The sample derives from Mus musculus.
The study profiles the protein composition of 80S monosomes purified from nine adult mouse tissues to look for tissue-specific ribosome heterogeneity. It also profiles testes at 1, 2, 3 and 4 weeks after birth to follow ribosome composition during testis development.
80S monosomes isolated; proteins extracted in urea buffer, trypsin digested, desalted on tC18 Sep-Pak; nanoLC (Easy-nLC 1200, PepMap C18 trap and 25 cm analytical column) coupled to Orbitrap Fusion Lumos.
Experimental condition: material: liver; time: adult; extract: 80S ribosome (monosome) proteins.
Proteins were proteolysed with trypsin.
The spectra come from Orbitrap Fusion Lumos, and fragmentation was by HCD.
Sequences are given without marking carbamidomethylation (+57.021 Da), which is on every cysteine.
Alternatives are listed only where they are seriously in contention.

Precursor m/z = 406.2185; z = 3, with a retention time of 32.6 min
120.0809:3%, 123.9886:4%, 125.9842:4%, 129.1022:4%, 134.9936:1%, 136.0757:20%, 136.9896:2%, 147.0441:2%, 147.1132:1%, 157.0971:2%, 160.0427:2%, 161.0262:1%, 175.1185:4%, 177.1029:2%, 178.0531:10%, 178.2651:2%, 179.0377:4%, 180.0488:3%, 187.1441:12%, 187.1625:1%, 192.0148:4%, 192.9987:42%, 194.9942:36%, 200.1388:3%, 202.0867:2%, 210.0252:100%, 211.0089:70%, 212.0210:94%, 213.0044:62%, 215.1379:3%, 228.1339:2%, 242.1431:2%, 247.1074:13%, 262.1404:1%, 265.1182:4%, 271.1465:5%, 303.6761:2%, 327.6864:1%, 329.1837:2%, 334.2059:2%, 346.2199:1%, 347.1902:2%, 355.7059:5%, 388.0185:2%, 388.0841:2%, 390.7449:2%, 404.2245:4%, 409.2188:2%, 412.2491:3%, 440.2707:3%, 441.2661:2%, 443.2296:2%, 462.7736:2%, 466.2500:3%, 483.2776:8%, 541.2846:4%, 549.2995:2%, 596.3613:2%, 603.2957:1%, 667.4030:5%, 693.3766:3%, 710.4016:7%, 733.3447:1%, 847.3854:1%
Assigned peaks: 175.1185 (y1 +R), 346.2199 (y2 +K(carb)), 483.2776 (y3 +H), 242.1431 (y3(2+)), 596.3613 (y4 +I), 710.4016 (y5 +N), 355.7059 (y5(2+)), 412.2491 (y6(2+) +I), 462.7736 (y7(2+) +T), 466.2500 (y3-17), 693.3766 (y5-17), 347.1902 (y5-17(2+)), 265.1182 (a2), 136.0757 (Imm-Y)
Likeliest peptide: EYTINIHK(carb)R
Probability: 0.40